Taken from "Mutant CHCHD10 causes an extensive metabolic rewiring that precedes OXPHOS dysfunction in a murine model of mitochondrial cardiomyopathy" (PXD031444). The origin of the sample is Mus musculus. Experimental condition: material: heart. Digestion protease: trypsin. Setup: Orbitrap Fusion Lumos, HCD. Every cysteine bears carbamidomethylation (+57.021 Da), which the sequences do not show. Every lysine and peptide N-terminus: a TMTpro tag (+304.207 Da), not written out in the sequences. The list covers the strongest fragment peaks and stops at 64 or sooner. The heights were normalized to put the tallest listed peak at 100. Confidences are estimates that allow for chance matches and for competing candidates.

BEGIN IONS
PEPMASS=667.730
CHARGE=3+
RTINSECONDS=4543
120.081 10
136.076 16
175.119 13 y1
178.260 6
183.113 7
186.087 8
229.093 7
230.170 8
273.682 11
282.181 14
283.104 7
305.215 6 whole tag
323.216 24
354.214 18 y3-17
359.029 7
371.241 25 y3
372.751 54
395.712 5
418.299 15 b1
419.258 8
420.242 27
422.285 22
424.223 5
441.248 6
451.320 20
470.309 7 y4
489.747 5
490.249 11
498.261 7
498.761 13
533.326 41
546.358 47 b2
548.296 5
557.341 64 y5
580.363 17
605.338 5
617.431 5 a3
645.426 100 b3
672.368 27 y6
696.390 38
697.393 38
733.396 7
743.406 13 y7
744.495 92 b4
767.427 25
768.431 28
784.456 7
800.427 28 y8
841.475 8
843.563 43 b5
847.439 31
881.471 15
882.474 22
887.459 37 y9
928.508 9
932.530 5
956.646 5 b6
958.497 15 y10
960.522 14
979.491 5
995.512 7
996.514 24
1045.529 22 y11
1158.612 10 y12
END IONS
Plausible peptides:
* IQVVVLSASGAN[Deamidated]SVPVR 0.99
Chemical formula: C82[13C]7H154N22[15N]2O27
Theoretical neutral mass: 2000.1591 Da
Share of listed intensity explained: 47%
Bond coverage: 15 of 16
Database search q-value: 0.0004
Protein: Basement membrane-specific heparan sulfate proteoglycan core protein (Hspg2, E9PZ16)
Species: Mus musculus
Stretches of unproven order: P15-V16